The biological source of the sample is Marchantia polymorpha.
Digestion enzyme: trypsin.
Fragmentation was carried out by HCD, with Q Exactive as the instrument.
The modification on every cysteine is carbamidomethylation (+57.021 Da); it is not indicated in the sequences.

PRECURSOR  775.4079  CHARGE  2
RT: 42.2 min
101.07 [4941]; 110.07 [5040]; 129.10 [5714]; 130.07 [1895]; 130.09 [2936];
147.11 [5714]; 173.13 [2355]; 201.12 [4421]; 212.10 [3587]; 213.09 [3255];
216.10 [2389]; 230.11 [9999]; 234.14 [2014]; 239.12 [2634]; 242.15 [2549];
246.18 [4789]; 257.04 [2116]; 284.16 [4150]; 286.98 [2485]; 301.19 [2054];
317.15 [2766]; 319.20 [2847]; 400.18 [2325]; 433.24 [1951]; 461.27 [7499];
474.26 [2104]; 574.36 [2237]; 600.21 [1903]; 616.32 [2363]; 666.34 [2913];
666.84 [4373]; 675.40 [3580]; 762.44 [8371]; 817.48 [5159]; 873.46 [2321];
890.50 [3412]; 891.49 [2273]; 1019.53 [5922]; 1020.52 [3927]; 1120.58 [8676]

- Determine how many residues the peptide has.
  14 residues in total.

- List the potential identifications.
  ISTQTEQSTISQVK [almost certain]

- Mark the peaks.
  147.11 y1, 246.18 y2, 461.27 y4, 574.36 y5, 675.40 y6, 762.44 y7, 890.50 y8, 1019.53 y9, 1120.58 y10, 201.12 b2, 129.10 y1-H2O, 130.09 y1-NH3, 873.46 y8-NH3, 666.34 y12-H2O^2, 666.84 y12-NH3^2, 284.16 b3-H2O, 173.13 a2, 212.10 int(TQ-H2O), 216.10 int(QS), 230.11 int(TQ), 317.15 int(STQ), 101.07 imm(Q)

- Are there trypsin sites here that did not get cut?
  There are none.

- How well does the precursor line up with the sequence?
  Theory gives m/z 775.4070; the error is then +1.1 ppm.

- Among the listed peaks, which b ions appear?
  b2.